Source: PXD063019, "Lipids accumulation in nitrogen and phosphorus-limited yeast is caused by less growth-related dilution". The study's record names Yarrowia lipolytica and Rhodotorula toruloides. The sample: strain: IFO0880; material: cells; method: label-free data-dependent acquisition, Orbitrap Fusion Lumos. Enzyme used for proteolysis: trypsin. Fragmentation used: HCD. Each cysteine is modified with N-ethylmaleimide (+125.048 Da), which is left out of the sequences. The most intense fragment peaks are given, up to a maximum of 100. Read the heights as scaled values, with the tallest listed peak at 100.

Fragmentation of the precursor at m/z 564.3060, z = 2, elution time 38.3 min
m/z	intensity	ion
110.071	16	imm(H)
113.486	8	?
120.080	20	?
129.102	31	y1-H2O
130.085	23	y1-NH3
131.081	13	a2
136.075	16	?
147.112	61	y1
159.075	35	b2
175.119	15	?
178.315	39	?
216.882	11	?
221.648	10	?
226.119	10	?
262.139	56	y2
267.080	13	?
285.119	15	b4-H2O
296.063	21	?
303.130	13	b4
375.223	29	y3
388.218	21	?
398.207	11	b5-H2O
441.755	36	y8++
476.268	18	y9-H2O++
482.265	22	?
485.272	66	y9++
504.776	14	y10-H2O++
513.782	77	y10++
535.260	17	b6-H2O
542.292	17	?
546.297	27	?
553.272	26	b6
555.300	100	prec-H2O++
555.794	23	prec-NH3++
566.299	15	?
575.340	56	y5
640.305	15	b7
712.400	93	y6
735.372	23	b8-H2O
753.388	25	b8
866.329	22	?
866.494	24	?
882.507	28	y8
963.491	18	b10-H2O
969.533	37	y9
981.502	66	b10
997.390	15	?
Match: TGSGLHSILDK [0.99]
Mods: none; Chemical formula: C48H82N14O17; Calculated monoisotopic mass: 1126.5982 Da; Matched intensity: 76%; Bonds covered: 10 of 10; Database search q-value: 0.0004; Order not shown by the fragments: none